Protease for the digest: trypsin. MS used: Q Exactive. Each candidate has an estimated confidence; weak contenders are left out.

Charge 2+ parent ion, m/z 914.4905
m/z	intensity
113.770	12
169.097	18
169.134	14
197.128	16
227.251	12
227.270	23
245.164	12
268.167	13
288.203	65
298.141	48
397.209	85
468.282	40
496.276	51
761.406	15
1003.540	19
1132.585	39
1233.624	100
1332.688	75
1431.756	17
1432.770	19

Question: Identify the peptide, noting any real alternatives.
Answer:
1. VPAEVVTEIETAVSDLR (0.99)

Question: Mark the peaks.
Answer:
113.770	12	?
169.097	18	PA internal
169.134	14	a2+
197.128	16	b2+
227.251	12	?
227.270	23	?
245.164	12	?
268.167	13	b3+
288.203	65	y2+
298.141	48	PAE internal
397.209	85	b4+
468.282	40	a5+
496.276	51	b5+
761.406	15	y7+
1003.540	19	y9+
1132.585	39	y10+
1233.624	100	y11+
1332.688	75	y12+
1431.756	17	y13+
1432.770	19	y13+ isotope

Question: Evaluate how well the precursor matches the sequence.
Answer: Theory gives m/z 914.4886; the error is then +2.1 ppm.

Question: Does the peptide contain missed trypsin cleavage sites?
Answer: Count: 0.

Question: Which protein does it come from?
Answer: Heat shock 70 kDa protein, mitochondrial (LOC101244620, A0A3Q7FBU5), residues 596 to 612.